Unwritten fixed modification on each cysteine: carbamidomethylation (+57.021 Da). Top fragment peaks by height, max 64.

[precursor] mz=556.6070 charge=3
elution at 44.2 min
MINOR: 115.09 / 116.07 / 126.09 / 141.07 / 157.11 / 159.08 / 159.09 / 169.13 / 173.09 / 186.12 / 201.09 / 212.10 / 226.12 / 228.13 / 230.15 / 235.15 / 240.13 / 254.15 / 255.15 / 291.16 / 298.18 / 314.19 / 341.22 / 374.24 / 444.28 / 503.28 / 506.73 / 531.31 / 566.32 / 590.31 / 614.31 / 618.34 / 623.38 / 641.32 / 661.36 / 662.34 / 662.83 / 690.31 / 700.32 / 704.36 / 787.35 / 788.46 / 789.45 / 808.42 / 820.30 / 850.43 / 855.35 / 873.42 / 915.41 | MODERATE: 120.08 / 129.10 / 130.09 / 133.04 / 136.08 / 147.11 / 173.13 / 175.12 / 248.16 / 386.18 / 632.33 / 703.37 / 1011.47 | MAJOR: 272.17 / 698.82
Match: RFYVVACDNRDPR
ID confidence: 0.90
Could also be: n/a
Mods: only the fixed ones
Precursor error: -0.4 ppm
Intensity explained: 48%
Source protein: Eosinophil cationic protein (RNASE3, P12724)
Residues: 132-144
Taxon: Homo sapiens
Fragment ions:
- y1, 175.12
- y2, 272.17
- b8, 1011.47
- b10++, 641.32
- b11++, 698.82
- y1-H2O, 157.11
- y2-NH3, 255.15
- b11-NH3++, 690.31
- DNR internal, 386.18
- F immonium, 120.08
- C(cam) immonium, 133.04
- Y immonium, 136.08

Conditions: This sample is of Homo sapiens origin. Recorded for this sample: material: wound fluid; clinical group: fingertip amputation wound; treatment: silicone finger cap. Digestion of the proteins employed trypsin. Instrument = Q Exactive HF.